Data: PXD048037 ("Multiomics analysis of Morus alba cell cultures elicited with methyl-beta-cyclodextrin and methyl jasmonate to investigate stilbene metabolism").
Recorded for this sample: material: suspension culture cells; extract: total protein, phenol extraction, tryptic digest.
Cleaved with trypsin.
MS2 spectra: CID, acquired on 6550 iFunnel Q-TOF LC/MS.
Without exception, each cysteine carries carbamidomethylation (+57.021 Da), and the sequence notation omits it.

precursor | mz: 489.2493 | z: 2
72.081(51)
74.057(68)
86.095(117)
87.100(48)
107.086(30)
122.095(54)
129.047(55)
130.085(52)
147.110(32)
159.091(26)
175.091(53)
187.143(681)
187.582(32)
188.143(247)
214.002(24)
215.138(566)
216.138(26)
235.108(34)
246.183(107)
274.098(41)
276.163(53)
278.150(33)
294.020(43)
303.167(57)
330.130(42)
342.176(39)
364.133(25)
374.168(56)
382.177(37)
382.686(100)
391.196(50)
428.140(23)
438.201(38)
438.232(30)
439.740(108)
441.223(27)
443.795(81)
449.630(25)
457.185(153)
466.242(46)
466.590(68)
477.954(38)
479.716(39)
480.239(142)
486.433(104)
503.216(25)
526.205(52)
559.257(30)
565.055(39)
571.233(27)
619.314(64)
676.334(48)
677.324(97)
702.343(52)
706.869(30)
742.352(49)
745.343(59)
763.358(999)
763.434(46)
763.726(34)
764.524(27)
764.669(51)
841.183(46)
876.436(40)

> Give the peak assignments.
276.16 is y2; 391.20 is y3; 619.31 is y5; 676.33 is y6; 763.36 is y7; 382.18 is y7^2; 876.44 is y8; 215.14 is b2; 702.34 is b7; 374.17 is y3-NH3; 745.34 is y7-H2O; 187.14 is a2; 480.24 is precursor-H2O^2; 72.08 is immonium V; 86.10 is immonium L/I

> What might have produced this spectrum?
{"TISGEVDTR": "98%"}